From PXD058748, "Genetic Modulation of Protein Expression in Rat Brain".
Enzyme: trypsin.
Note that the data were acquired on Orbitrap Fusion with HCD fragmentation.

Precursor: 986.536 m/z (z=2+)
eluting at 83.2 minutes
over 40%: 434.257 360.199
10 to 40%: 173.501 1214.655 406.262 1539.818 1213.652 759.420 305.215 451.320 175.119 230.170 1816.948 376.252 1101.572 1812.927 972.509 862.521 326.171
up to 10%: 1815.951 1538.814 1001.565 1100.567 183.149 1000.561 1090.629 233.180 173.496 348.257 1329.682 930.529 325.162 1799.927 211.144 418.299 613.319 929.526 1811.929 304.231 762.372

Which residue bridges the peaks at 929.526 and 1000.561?
The gap is 71.035, which matches alanine (A), residue mass 71.037.

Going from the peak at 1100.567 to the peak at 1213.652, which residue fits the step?
The gap amounts to 113.085; the matching residue is leucine or isoleucine (L/I) at residue mass 113.084.

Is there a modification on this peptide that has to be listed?
Yes. Mods: a TMTpro tag on the N-terminus.

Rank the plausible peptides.
(tmtpro)-EPLDLGAPISSLDGQR 0.99

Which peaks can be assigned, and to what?
mz,ion
175.119,y1
183.149,int. PL-CO
211.144,int. PL
305.215,tag ion
326.171,int. PLD
360.199,y3
406.262,a1
434.257,b1
613.319,int. PISSLD
759.420,b4
762.372,y7
929.526,b6
972.509,y9
1000.561,b7
1001.565,b7 isotope
1100.567,y11
1213.652,y12
1214.655,y12 isotope
1538.814,y15

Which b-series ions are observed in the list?
b1, b4, b6 and b7.

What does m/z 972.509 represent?
mz=972.509; ion=y9; description=the last 9 residues (PISSLDGQR), charge 1+